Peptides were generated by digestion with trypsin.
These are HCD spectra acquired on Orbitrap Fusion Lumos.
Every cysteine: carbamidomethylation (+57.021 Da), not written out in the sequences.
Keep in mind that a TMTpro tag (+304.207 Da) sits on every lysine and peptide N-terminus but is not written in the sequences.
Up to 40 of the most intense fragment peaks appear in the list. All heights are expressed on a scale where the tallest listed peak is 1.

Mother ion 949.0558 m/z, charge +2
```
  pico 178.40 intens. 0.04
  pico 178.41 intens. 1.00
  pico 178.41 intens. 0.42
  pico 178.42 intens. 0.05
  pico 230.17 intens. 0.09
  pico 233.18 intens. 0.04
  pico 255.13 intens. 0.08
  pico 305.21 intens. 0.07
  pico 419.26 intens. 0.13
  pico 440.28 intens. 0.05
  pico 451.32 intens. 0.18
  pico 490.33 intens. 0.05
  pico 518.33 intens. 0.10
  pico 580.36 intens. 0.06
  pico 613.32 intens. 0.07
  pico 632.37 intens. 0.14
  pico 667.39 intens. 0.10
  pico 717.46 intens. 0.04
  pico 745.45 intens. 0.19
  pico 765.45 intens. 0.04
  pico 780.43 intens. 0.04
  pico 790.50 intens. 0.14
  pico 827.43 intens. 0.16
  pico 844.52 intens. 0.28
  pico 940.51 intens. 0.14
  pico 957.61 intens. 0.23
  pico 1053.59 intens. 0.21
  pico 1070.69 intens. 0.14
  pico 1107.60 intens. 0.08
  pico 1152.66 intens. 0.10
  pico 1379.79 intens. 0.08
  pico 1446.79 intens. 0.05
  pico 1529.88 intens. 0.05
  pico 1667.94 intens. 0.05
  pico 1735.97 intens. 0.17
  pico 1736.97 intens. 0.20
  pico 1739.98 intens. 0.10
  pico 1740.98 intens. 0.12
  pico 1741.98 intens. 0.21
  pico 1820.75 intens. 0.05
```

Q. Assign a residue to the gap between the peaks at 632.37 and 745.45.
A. Here the gap is 113.08, a match for leucine or isoleucine (L/I) with its residue mass of 113.08.

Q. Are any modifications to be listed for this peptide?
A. None to report.

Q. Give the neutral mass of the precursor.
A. (m/z − 1.00728) × 2 = 1896.097 Da.

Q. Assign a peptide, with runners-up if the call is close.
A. NVNLVLLCSEK - 99%

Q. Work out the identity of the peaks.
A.
305.21 → cleaved tag
419.26 → b1
440.28 → NLVL internal
451.32 → y1
490.33 → a2
518.33 → b2
580.36 → y2
632.37 → b3
667.39 → y3
717.46 → a4
745.45 → b4
827.43 → y4
844.52 → b5
940.51 → y5
957.61 → b6
1053.59 → y6
1070.69 → b7
1152.66 → y7
1379.79 → y9
1446.79 → b10

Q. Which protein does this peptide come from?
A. Zinc finger RNA-binding protein (ZFR, Q96KR1), residues 805 to 815.

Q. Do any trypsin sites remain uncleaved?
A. The peptide contains none.